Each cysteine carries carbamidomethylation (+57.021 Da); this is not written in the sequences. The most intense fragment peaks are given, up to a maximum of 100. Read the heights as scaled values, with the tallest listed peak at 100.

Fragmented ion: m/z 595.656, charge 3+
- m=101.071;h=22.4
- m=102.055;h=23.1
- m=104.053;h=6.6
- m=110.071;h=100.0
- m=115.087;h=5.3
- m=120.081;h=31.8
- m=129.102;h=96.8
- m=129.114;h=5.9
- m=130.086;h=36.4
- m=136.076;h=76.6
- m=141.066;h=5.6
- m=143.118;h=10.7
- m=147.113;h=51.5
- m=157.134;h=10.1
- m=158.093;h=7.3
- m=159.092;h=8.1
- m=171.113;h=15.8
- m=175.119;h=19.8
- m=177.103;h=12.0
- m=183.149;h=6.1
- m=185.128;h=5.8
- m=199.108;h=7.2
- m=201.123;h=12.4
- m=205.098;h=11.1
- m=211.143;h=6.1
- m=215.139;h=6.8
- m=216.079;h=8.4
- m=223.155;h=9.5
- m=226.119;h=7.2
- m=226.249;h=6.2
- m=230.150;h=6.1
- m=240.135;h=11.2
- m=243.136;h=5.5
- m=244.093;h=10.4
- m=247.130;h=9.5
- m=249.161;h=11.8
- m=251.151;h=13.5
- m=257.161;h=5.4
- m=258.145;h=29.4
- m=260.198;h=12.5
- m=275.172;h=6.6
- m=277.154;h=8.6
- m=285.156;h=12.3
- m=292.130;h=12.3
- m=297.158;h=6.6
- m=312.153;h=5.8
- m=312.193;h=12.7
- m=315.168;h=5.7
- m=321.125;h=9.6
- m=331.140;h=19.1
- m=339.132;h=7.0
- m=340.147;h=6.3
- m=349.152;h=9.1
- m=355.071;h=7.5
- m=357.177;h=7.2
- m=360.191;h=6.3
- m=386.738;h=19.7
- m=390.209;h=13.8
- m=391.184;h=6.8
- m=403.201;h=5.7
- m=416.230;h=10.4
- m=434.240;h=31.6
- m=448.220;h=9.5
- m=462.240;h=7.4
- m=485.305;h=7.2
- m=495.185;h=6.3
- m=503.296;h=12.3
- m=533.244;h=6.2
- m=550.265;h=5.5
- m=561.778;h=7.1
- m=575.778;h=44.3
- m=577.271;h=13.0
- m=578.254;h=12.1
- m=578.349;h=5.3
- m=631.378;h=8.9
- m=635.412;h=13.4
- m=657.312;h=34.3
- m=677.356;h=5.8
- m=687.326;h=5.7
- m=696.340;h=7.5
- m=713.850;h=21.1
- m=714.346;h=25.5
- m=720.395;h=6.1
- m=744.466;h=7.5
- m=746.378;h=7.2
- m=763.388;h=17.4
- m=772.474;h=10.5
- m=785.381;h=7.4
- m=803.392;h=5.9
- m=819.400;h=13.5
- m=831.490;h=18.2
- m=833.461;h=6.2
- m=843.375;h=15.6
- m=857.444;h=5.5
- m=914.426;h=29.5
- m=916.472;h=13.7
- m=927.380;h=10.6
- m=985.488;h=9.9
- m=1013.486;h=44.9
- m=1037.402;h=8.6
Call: ALDREEEAVHYLVLK 99%
Calculated monoisotopic mass: 1783.9468 Da
Intensity explained: 48%
Bond coverage: 10 of 14
Residues the ladder does not order: A1-L2, D3-E6
Assigned peaks: Imm-E = 102.055 | Imm-H = 110.071 | y1-H2O = 129.102 | Imm-R = 129.114 | y1-NH3 = 130.086 | Imm-Y = 136.076 | y1 = 147.113 | a2 = 157.134 | b2 = 185.128 | y2 = 260.198 | y6++ = 386.738 | b10++ = 575.778 | y5 = 635.412 | b11++ = 657.312 | b6-H2O = 696.340 | b12++ = 713.850 | b6 = 714.346 | b13++ = 763.388 | y6 = 772.474 | b7 = 843.375 | b8 = 914.426 | b9 = 1013.486
Likely interfering peptide: HLEINPDHSIIETLR, charge 3, m/z 596.32; its peaks: y1 = 175.119 | b2 = 251.151 | y5 = 631.378 | y6 = 744.466 | b7 = 819.400 | y7 = 831.490

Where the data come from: Proteolysis: trypsin. The spectra were recorded on Orbitrap Exploris 480.